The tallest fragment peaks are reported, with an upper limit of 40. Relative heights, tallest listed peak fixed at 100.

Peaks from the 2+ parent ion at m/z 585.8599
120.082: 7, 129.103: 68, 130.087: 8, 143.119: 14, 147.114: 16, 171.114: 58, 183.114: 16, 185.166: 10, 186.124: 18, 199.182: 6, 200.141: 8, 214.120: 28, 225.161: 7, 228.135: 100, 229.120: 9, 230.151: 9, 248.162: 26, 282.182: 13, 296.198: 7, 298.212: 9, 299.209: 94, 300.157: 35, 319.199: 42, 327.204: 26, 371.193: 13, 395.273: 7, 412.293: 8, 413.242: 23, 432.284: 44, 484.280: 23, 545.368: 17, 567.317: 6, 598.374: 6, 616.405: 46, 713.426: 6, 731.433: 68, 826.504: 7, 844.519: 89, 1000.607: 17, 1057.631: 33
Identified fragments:
129.103 → y1-H2O+
130.087 → y1-NH3+
143.119 → a2+
147.114 → y1+
171.114 → b2+
200.141 → a3+
214.120 → internal GGV
228.135 → b3+
229.120 → internal LD
230.151 → y2-H2O+
248.162 → y2+
298.212 → internal AIL
299.209 → a4+
300.157 → internal LDA
319.199 → y3+
327.204 → b4+
413.242 → internal LDAI
432.284 → y4+
545.368 → y5+
616.405 → y6+
713.426 → y7-H2O+
731.433 → y7+
826.504 → y8-H2O+
844.519 → y8+
1000.607 → y10+
1057.631 → y11+
Proposed peptide: LGGVLDAILATK
Confidence: 0.99
Modifications: none
Monoisotopic mass: 1169.7020 Da
Precursor mass error: +2.8 ppm
Source protein: Probable bifunctional dTTP/UTP pyrophosphatase/methyltransferase protein (ASMTL, O95671)
Location: 607-618

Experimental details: The sample was prepared from Homo sapiens. How were the ions fragmented? By HCD.